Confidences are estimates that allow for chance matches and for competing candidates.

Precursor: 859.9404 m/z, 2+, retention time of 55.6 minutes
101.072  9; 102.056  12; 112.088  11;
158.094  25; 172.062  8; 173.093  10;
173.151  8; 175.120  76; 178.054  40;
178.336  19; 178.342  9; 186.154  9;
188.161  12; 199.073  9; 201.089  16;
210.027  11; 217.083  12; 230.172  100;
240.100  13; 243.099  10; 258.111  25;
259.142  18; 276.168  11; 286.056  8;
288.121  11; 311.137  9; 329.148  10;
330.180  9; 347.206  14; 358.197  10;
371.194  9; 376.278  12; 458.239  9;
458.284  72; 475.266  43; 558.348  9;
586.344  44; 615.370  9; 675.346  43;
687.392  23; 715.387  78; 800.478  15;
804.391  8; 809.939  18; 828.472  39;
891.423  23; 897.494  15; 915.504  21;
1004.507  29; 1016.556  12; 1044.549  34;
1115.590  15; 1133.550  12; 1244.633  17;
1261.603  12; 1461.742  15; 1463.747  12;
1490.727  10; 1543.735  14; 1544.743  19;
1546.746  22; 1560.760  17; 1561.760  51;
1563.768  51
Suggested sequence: [+229.1629]-K[+100.0160]QELSEAEQATR
Assignment confidence: highly likely, 90%
Error: -1.3 ppm
Matched intensity: 71%
Backbone bonds with an ion: 11 of 11
Source protein: Complement C3 (C3, P01024)
Organism: Homo sapiens
Order not fixed by the main ion series: none
Ion assignments:
101.07: immonium Q
102.06: immonium E
112.09: immonium R-NH3
158.09: y1-NH3
173.09: int. AT
175.12: y1
199.07: int. SE-H2O
201.09: int. EA
217.08: int. SE
230.17: intact tag
240.10: int. QE-H2O
258.11: int. QE
259.14: y2-NH3
276.17: y2
288.12: int. SEA
311.14: int. AEQ-H2O
329.15: int. AEQ
330.18: y3-NH3
347.21: y3
371.19: int. QEL
458.24: y4-NH3
458.28: b1
475.27: y4
558.35: a2
586.34: b2
675.35: y6
687.39: a3
715.39: b3
800.48: a4
804.39: y7
828.47: b4
891.42: y8
897.49: b5-H2O
915.50: b5
1004.51: y9
1016.56: a6
1044.55: b6
1115.59: b7
1133.55: y10
1244.63: b8
1261.60: y11

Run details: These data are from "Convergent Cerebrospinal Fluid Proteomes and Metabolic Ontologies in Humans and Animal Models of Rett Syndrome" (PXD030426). Species listed for the study: Homo sapiens and Rattus norvegicus. Peptides were produced with trypsin as the protease. Note that the data were acquired on Orbitrap Fusion Lumos with HCD fragmentation.